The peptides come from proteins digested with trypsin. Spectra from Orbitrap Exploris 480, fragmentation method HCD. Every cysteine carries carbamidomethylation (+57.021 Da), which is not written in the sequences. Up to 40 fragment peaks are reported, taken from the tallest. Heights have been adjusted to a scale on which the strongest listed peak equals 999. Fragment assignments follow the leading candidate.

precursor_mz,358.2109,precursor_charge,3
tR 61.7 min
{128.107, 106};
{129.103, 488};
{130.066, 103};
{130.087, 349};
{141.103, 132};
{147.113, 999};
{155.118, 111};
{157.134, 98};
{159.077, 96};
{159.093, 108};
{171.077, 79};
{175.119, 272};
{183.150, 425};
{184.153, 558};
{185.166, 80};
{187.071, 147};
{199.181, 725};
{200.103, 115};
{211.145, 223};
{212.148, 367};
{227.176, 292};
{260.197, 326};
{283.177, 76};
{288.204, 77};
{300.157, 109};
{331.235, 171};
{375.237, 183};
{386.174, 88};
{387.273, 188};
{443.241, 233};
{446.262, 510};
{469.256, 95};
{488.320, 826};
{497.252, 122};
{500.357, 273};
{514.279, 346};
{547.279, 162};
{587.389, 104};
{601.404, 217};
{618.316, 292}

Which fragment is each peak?
147.113	y1
260.197	y2
331.235	y3
446.262	y4
443.241	b3
514.279	b4
129.103	y1-H2O
130.087	y1-NH3
497.252	b4-NH3
300.157	ALD internal
159.093	imm(W)

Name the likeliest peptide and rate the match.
{"KWQALDALK": "secure"}